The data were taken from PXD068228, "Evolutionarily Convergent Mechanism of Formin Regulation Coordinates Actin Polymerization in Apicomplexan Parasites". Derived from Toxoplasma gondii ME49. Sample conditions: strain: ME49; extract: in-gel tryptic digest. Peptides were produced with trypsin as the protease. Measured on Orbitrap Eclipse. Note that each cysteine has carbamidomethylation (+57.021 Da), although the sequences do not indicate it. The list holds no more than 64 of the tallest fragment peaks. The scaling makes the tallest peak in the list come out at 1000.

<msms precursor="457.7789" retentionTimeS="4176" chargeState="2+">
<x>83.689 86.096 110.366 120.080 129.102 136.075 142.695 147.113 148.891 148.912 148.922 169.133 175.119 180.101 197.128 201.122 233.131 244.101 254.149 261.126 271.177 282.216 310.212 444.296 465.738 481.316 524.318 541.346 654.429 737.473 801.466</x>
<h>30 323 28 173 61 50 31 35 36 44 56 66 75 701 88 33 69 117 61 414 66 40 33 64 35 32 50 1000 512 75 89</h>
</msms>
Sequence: LM(ox)IPGVLR
Confidence: confident
Chemical formula: C41H75N11O10S | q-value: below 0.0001 | Protein's organism: Toxoplasma gondii
Matched peaks: {"y1": 175.119, "y4": 444.296, "y5": 541.346, "y5++": 271.177, "y6": 654.429, "y7": 801.466, "b2": 261.126, "y5-NH3": 524.318, "b2-CH4SO": 197.128, "b3-CH4SO": 310.212, "a2": 233.131, "int PGV": 254.149, "imm(L/I)": 86.096}